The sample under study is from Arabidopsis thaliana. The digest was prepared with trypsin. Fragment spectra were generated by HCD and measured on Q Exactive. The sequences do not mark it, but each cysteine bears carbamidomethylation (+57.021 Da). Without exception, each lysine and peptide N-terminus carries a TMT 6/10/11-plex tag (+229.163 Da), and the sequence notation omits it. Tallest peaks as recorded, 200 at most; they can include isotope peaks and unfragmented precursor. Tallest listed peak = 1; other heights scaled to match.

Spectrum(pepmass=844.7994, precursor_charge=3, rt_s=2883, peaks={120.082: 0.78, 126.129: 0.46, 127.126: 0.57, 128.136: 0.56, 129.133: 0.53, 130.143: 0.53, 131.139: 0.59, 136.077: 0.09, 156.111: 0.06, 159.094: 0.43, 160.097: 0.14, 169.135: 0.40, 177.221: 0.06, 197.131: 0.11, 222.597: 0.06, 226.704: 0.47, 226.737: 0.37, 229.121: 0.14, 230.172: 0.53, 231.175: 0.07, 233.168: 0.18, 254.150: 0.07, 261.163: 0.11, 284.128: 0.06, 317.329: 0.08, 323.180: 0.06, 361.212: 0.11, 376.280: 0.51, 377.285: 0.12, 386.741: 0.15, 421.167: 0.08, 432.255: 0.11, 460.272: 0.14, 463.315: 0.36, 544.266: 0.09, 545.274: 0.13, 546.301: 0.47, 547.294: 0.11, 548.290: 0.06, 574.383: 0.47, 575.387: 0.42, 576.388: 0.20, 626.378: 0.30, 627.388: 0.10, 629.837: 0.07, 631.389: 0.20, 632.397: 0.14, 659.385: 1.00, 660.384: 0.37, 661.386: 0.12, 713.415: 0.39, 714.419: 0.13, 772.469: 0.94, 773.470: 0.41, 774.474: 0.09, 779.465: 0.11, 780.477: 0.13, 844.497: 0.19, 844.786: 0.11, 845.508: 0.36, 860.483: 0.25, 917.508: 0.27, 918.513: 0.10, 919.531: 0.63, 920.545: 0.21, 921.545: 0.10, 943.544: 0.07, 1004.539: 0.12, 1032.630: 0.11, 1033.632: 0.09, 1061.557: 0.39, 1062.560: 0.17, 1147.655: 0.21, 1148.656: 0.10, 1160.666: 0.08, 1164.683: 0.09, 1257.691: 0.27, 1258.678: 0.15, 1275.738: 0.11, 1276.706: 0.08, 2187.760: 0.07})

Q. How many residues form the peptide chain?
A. Residues: 19.

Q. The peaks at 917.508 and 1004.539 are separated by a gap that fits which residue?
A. With a residue mass of 87.032, serine (S) matches the gap of 87.031.

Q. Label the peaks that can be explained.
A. b4 659.385; b5 772.469; imm(F) 120.082; b6 919.531; tag reporter 131.139; tag reporter 127.126; tag reporter 128.136; tag reporter 129.133; tag reporter 130.143; tag ion 230.172; y1 376.280; b3 546.301; tag reporter 126.129; b5+i 773.470; int(PV-CO) 169.135; y4 713.415; y8 1061.557; b4+i 660.384; y2 463.315; y3 626.378; y10 1257.691; y6 917.508; y5 860.483; b8 1147.655; b6+i 920.545; a4 631.389; int(IF-CO) 233.168; y8+i 1062.560; b9-NH3 1258.678; int(LD) 229.121; a4+i 632.397; y4+i 714.419; int(PVGSGF) 545.274; y7 1004.539; b4+2i 661.386; y1+i 377.285; b1 361.212; b2 432.255; int(IF) 261.163; int(PV) 197.131; b7 1032.630; y6+i 918.513; b8+i 1148.656; y3+i 627.388; b6+2i 921.545; imm(Y) 136.077; b5+2i 774.474; b7+i 1033.632; int(PVG) 254.150; tag ion+i 231.175

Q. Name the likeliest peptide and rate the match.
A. MANIIFLDQPVGSGFSYSK
Reliability: 0.99
Close rivals: -

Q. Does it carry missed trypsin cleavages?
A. Missed sites: 0.